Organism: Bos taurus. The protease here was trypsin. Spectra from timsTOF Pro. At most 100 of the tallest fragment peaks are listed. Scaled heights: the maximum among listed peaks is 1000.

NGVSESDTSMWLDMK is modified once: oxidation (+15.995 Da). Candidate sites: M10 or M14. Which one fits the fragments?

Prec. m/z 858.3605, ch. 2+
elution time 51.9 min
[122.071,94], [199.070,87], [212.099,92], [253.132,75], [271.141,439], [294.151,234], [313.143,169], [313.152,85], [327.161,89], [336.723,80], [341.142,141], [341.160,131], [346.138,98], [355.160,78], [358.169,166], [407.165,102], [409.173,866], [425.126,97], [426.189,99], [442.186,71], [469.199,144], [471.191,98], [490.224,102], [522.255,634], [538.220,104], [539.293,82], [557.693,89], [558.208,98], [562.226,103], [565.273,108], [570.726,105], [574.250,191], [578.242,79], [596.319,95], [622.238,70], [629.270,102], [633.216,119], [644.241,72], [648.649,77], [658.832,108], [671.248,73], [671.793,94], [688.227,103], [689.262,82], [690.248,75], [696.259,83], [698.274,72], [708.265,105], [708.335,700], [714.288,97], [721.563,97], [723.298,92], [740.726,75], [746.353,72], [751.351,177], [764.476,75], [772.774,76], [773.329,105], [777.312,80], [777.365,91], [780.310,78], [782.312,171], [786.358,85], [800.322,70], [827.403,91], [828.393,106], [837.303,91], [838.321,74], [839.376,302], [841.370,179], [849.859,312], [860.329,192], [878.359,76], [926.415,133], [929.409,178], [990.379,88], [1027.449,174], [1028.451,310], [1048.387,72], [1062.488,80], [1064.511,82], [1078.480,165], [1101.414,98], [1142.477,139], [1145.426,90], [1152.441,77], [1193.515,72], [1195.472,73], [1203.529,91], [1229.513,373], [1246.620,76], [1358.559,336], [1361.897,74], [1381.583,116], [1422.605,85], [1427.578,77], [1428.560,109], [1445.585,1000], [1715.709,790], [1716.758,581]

Localization to M14 is in line with y3 at 409.173, y4 at 522.255 and y5 at 708.335; localization to M10 is not. Assigned site M14: NGVSESDTSMWLDM[+15.9949]K.

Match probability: 99%
Peak labels: b3-H2O 253.132; b3 271.141; y2 294.151; b4-NH3 341.142; b4 358.169; y3 409.173; b5-H2O 469.199; y4 522.255; int. WLDM[+15.9949] 562.226; b6 574.250; b7 689.262; y5 708.335; y12-H2O++ 714.288; y12++ 723.298; y6 839.376; precursor-NH3++ 849.859; b9-NH3 860.329; y7 926.415; b10-H2O 990.379; y8 1027.449; y9-CH4SO 1078.480; y9 1142.477; y10 1229.513; y11 1358.559; y12-CH4SO 1381.583; b13 1422.605; y12-H2O 1427.578; y12-NH3 1428.560; y12 1445.585; precursor 1715.709